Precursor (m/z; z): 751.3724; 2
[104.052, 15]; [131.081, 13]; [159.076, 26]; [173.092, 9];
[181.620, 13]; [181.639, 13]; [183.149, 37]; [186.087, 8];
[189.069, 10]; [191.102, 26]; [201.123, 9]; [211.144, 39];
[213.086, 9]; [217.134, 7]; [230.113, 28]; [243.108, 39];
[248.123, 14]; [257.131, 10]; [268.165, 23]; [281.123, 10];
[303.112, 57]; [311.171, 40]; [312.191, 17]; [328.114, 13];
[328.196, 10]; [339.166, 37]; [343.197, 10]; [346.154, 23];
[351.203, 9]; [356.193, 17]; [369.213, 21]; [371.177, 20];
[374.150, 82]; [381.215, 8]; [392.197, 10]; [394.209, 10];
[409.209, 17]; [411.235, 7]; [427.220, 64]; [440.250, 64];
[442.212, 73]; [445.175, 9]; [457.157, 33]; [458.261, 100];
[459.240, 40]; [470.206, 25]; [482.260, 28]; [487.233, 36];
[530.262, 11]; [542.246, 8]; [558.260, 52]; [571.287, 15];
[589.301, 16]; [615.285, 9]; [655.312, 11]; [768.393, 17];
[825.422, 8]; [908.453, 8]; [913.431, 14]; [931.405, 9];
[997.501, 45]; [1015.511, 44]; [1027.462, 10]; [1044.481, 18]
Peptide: MGNALPLTDMPLGTA
Match confidence: 0.99
Modified residues: none; Mass error: -0.9 ppm; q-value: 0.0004; Observed mass: 1500.730 Da; Cleavage: one end was not made by the enzyme; Stretches of unproven order: M1-G2, P6-D9, P11-L12, T14-A15
Peak labels:
M immonium: 104.05
internal GT-CO: 131.08
internal GT: 159.08
y(2)-H2O: 173.09
internal LP-CO: 183.15
internal NA: 186.09
b(2): 189.07
y(2): 191.10
internal LP: 211.14
y(3)-H2O: 230.11
internal GNA: 243.11
y(3): 248.12
internal PLG: 268.17
b(3): 303.11
internal PLT: 312.19
y(4)-H2O: 343.20
a(4): 346.15
internal GNAL: 356.19
internal PLGT: 369.21
b(4): 374.15
internal PLTD: 427.22
y(5)-H2O: 440.25
internal TDMP: 445.18
y(5): 458.26
a(5): 459.24
b(5)-NH3: 470.21
b(5): 487.23
internal PLTDM: 558.26
y(6)-H2O: 571.29
y(6): 589.30
internal PLTDMP: 655.31
y(10)-H2O: 997.50
y(10): 1015.51
b(10)-NH3: 1027.46
b(10): 1044.48

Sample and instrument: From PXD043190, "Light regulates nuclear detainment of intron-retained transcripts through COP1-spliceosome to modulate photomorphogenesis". This sample is of Arabidopsis thaliana origin. The digestion used trypsin. Mass spectrometer: Orbitrap Fusion. Fragmentation method: HCD.